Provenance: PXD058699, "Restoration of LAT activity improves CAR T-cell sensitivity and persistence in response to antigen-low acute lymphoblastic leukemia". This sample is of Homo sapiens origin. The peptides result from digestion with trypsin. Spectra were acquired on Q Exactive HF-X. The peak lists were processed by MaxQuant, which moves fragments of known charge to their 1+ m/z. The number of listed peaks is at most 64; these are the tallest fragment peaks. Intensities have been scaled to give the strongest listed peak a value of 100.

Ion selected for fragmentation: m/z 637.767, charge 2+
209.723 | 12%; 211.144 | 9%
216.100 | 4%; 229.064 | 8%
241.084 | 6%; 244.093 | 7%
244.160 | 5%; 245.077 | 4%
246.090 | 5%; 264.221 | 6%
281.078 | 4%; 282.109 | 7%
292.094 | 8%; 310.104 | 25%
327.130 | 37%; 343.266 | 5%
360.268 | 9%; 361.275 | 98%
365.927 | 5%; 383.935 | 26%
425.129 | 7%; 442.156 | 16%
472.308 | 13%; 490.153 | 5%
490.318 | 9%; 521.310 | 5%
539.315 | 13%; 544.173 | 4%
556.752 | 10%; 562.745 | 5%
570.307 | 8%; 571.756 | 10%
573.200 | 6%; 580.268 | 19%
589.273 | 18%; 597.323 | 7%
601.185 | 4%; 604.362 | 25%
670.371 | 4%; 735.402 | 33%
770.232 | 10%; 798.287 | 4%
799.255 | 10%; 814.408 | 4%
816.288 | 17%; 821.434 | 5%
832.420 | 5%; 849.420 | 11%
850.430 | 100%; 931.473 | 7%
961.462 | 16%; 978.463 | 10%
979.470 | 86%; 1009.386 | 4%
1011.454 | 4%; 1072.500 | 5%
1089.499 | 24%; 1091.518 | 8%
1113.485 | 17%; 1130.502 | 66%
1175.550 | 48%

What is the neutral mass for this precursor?
The calculation (m/z − 1.00728) × 2 returns 1273.519 Da.

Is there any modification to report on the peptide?
Yes, it bears phosphorylation on S1 and a SILAC label on K10.

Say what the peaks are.
850.430 (y7) | 361.275 (y3) | 979.470 (y8) | 327.130 (b3-H3PO4) | 735.402 (y6) | 604.362 (y5) | 816.288 (b7-H3PO4) | 442.156 (b4-H3PO4) | 961.462 (y8-H2O) | 472.308 (y4-H2O) | 490.318 (y4) | 211.144 (PL internal) | 244.093 (NE internal) | 264.221 (y2) | 573.200 (b5-H3PO4) | 246.090 (MN internal) | 343.266 (y3-H2O) | 832.420 (y7-H2O) | 245.077 (ED internal) | 216.100 (NE-CO internal)

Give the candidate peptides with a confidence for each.
S(ph)QEDMNEPLK(+4)
Confidence in the match: 99%

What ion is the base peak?
The identity of the m/z 850.430 peak is y7: the last 7 residues (DMNEPLK), charge 1+.

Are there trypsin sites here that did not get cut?
There are none.

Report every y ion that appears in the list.
y2, y3, y4, y5, y6, y7 and y8.